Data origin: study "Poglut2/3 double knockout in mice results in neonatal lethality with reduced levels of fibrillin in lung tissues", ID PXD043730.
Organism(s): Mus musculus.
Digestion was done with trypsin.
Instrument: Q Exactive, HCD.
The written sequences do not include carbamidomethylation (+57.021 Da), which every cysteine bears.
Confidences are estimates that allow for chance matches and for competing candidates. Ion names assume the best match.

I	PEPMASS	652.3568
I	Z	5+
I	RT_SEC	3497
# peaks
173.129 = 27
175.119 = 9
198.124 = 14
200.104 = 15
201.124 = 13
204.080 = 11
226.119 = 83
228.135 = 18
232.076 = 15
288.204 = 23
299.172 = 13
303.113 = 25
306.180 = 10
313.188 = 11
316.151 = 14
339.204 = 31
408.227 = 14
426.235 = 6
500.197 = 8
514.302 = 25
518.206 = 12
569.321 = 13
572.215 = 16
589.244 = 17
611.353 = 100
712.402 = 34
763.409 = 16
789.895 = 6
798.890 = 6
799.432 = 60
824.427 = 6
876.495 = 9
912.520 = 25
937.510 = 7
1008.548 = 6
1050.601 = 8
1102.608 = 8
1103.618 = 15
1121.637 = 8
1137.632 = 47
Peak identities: y1 = 175.12 | y2 = 288.20 | y4 = 514.30 | y5 = 611.35 | y5^2+ = 306.18 | y6 = 712.40 | y7 = 799.43 | y8 = 912.52 | y10 = 1137.63 | y10^2+ = 569.32 | b2 = 232.08 | b3 = 303.11 | b5 = 518.21 | b6 = 589.24 | b16^2+ = 798.89 | b5-H2O = 500.20 | b6-NH3 = 572.22 | b16-H2O^2+ = 789.90 | a2 = 204.08 | internal-IS-CO = 173.13 | internal-PQ-CO = 198.12 | internal-QA = 200.10 | internal-IS = 201.12 | internal-PQ = 226.12 | internal-VQ = 228.14 | internal-VQA = 299.17 | internal-QAL = 313.19 | internal-LPQ = 339.20 | internal-PQIS = 426.24
Peptide candidates:
- CAATNAAGTTQSHVLLLVQALPQISTPPEIR, 90%
PTMs: only the fixed ones
Calculated monoisotopic mass: 3256.7238 Da
Error: +7.3 ppm
Cleavages seen: 13 of 30
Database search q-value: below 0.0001
Organism: Mus musculus
Residues whose order the peaks leave open: C1-A2, T4-N5, A7-L16, L17-L21, P22-Q23, P28-E29